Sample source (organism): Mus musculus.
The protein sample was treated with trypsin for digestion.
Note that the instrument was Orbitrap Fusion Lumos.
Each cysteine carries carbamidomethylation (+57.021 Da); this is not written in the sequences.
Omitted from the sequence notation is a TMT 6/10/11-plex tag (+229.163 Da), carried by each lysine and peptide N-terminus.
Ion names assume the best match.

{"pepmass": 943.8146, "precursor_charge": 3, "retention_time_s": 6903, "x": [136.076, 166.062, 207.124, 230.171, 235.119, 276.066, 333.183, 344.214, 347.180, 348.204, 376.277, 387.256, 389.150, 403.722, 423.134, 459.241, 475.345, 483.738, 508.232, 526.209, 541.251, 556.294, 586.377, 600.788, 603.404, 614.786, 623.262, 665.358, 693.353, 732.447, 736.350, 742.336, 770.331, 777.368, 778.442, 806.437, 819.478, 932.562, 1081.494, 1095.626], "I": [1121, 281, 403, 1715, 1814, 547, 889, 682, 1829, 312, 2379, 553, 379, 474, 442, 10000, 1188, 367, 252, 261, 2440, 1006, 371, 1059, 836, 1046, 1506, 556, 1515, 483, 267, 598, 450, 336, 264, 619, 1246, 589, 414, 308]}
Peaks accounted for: 376.277 = y1 +K, 475.345 = y2 +V, 603.404 = y3 +Q, 732.447 = y4 +E, 819.478 = y5 +S, 932.562 = y6 +L, 1095.626 = y7 +Y, 344.214 = b1 +N, 459.241 = b2 +D, 556.294 = b3 +P, 693.353 = b4 +H, 347.180 = b4++, 806.437 = b5 +L, 403.722 = b5++, 483.738 = b6++ +C, 1081.494 = b7 +D, 541.251 = b7++, 614.786 = b8++ +F, 586.377 = y3-NH3, 777.368 = b11-H2O++, 665.358 = a4, 778.442 = a5, 207.124 = int PH-CO, 235.119 = int PH, 276.066 = int CD, 348.204 = int PHL, 389.150 = int LCD, 423.134 = int CDF, 508.232 = int PHLC, 526.209 = int HLCD, 623.262 = int PHLCD, 770.331 = int PHLCDF, 136.076 = Imm-Y, 230.171 = cleaved tag
Peptide call: NDPHLCDFIETYYLSEQVK - 0.99
Elemental formula: C122[13C]8H195N27[15N]2O39S; Monoisotopic mass: 2828.4097 Da; Error: +4.3 ppm; Matched intensity: 91%; Cleavages seen: 15 of 18; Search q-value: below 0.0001; Source protein: Ferritin heavy chain (Fth1, P09528); Location: 126-144; Organism: Mus musculus; Order not shown by the fragments: I9-Y12